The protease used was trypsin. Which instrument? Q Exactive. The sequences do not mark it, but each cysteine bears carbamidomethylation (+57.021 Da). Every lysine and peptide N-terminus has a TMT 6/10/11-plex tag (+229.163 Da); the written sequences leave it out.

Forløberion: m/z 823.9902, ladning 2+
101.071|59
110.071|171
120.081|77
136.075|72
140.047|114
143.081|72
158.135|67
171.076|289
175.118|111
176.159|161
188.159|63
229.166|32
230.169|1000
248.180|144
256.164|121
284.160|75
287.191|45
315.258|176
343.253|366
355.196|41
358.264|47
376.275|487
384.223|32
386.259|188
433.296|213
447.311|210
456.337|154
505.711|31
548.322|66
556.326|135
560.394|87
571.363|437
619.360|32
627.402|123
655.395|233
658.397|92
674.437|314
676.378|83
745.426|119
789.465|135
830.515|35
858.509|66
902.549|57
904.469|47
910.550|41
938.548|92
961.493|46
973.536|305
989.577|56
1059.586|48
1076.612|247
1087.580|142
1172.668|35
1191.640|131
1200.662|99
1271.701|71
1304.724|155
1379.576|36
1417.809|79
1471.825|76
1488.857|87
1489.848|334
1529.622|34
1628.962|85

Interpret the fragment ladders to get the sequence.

The neutral mass is 1645.966 Da for the 2+ precursor at m/z 823.9902.

Reading from the C-terminal end, the y series starts at water plus a proton (19.018):
y1 376.275: +357.257 = K(+229.16)
y2 447.311: +71.036 = A
y3 560.394: +113.083 = L/I
y4 674.437: +114.043 = N
y5 789.465: +115.028 = D
y6 902.549: +113.084 = L/I
y7 989.577: +87.028 = S
y8 1076.612: +87.035 = S
y9 1191.640: +115.028 = D
y10 1304.724: +113.084 = L/I
How far from the last y ion to MH+? 342.25 = L/I with the terminal +229.16

b series, read from the N-terminus, starting from a proton (1.007):
b1 343.253: +342.246 = L/I with the terminal +229.16
b2 456.337: +113.084 = L/I
b3 571.363: +115.026 = D
b4 658.397: +87.034 = S
b5 745.426: +87.029 = S
b6 858.509: +113.083 = L/I
b7 973.536: +115.027 = D
b8 1087.580: +114.044 = N
b9 1200.662: +113.082 = L/I
b10 1271.701: +71.039 = A
Beyond the last b ion, up to the whole peptide (MH+, less water): 357.26 = K(+229.16)

Peptide: LLDSSIDNLAK | calculated mass: 1645.966 Da. The steps do not tell L from I, so the letters chosen there are not shown by the ladders.

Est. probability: 0.99
Interpreted peaks: intact tag (230.169) | a1 (315.258) | b1 (343.253) | y1-H2O (358.264) | y1 (376.275) | y2 (447.311) | b2 (456.337) | y3 (560.394) | b3 (571.363) | b4 (658.397) | y4 (674.437) | b5 (745.426) | y5 (789.465) | a6 (830.515) | b6 (858.509) | y6 (902.549) | b7 (973.536) | y7 (989.577) | y8-NH3 (1059.586) | y8 (1076.612) | b8 (1087.580) | a9 (1172.668) | y9 (1191.640) | b9 (1200.662) | b10 (1271.701) | y10 (1304.724)